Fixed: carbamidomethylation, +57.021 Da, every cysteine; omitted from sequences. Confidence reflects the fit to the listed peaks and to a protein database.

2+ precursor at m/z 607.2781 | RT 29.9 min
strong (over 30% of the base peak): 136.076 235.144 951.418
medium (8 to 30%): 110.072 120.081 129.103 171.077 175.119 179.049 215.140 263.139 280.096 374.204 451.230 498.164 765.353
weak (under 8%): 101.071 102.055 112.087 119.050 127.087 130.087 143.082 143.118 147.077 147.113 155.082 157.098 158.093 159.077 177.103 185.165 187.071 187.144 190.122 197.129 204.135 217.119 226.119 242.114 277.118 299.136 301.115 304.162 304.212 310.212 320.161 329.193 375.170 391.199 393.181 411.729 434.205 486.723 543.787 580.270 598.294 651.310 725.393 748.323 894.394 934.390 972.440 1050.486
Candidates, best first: {"YVGENAEFER": "99%"}
Mods: none
Formula: C53H76N14O19
Explained intensity: 65%
Backbone bonds with an ion: 9 of 9
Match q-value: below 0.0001
Organism: Homo sapiens
Neutral mass: 1212.542 Da
Cleavage: one end was not made by the enzyme
Residues whose order the peaks leave open: none
Labelled peaks: y1 +R at 175.119, y2 +E at 304.162, y3 +F at 451.230, y4 +E at 580.270, y5 +A at 651.310, y6 +N at 765.353, y7 +E at 894.394, y8 +G at 951.418, y9 +V at 1050.486, b2 +YV at 263.139, b3 +G at 320.161, y1-NH3 at 158.093, y3-NH3 at 434.205, y6-NH3 at 748.323, y8-NH3 at 934.390, a2 at 235.144, int VG-CO at 129.103, int VG at 157.098, int GE-CO at 159.077, int GE at 187.071, int EF at 277.118, int GEN at 301.115, imm E at 102.055, imm R-NH3 at 112.087, imm F at 120.081, imm Y at 136.076

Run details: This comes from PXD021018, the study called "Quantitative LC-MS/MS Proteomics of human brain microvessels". This one is from Homo sapiens. Sample conditions: material: brain microvessels; extract: tryptic peptides (FASP). Protease for the digest: trypsin. Run on Q Exactive HF, fragmented with HCD.